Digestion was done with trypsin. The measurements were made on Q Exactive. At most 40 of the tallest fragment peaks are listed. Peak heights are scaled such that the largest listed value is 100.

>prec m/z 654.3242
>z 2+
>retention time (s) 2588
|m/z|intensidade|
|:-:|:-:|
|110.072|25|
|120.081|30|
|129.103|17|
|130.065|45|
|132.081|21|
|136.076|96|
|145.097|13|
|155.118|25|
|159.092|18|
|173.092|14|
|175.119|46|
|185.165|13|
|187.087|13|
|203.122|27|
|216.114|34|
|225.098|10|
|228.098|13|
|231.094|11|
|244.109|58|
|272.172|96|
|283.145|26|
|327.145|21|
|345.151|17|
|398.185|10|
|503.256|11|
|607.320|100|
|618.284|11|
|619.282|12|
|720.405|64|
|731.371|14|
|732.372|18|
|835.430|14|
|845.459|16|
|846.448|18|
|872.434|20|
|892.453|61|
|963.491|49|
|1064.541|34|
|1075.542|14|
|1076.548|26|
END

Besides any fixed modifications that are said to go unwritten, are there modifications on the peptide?
The answer is no.

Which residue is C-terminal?
R, arginine.

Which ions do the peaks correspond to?
y5: 607.320
immonium Y: 136.076
y6: 720.405
y8: 892.453
b2: 244.109
y9: 963.491
y1: 175.119
a2: 216.114
y10: 1064.541
b3-H2O: 327.145
immonium W: 159.092
y7: 835.430
internal TA: 173.092
internal TA-CO: 145.097
b4-H2O: 398.185

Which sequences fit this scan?
GWTAGDIPAYTR
P(correct): 0.99

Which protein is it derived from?
Acetyltransferase protein (FRAAL5040, Q0RFR1), residues 26 to 37.

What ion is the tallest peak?
The peak at m/z 607.320 is y5: the last 5 residues (PAYTR), charge 1+.

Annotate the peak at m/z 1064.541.
Peak at m/z 1064.541, assigned y10: the last 10 residues (TAGDIPAYTR), charge 1+.